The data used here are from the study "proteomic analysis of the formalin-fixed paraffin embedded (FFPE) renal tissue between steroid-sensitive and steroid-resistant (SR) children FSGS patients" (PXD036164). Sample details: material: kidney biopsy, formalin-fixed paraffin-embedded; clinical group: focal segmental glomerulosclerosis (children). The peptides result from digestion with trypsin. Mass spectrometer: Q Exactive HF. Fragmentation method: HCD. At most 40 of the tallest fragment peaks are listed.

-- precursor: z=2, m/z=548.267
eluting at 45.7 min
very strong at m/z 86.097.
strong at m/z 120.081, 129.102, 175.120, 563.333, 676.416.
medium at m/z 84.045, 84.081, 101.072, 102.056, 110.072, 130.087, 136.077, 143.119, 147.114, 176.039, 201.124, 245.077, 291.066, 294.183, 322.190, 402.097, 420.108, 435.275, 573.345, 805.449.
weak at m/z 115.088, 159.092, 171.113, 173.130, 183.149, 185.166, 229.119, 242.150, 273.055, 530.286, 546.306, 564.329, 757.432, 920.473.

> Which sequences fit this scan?
[Formyl]-M[Oxidation]DELQLFR
Confidence: highly likely, 90%

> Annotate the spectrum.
[(84.045, "imm. E-H2O"), (86.097, "imm. L/I"), (101.072, "imm. Q"), (102.056, "imm. E"), (120.081, "imm. F"), (175.120, "y1"), (176.039, "b1"), (242.150, "int. LQ"), (245.077, "int. DE"), (273.055, "b2-H2O"), (291.066, "b2"), (322.190, "y2"), (402.097, "b3-H2O"), (420.108, "b3"), (435.275, "y3"), (546.306, "y4-NH3"), (563.333, "y4"), (676.416, "y5")]

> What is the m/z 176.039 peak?
The ion b1 gives the peak at m/z 176.039; it corresponds to the first residue (M), charge 1+.

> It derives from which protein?
Transitional endoplasmic reticulum ATPase (VCP, P55072), residues 46 to 53.

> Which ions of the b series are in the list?
b1, b2 and b3.

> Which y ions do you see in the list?
y1, y2, y3, y4 and y5.